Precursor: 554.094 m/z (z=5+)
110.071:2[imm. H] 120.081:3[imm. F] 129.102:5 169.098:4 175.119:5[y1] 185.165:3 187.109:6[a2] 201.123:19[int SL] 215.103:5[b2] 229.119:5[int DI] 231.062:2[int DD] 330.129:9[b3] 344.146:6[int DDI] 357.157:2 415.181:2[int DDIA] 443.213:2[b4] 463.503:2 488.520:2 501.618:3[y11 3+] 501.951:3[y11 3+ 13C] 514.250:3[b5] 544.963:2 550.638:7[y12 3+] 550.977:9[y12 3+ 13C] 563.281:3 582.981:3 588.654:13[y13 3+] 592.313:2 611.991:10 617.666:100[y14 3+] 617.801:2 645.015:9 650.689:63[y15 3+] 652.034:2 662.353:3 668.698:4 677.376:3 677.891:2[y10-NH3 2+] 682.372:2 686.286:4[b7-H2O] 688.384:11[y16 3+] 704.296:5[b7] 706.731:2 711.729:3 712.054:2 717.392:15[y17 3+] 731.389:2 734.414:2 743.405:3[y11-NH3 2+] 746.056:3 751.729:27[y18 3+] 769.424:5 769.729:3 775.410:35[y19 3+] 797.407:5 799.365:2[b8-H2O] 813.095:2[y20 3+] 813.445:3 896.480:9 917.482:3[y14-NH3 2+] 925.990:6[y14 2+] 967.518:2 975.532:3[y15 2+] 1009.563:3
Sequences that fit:
1. VDDIACSLVSNFMEKLRRLHTYR | 0.90
Calculated mass: 2765.4105 Da
Share of listed intensity explained: 78%
Source protein: Formate acetyltransferase (Amuc_1543, B2ULH7)
Location: 575-597
Taxon: Akkermansia muciniphila
Observed mass: 2765.434 Da

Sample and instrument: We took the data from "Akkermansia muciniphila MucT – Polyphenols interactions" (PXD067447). Taxon: Akkermansia muciniphila ATCC BAA-835. Recorded for this sample: strain: MucT (ATCC BAA-835); material: cells; medium: basal medium; treatment: vehicle control; time: 12 h. Proteins were subjected to digestion with trypsin. The peptide ions were fragmented by HCD; the mass spectrometer was Orbitrap Exploris 480.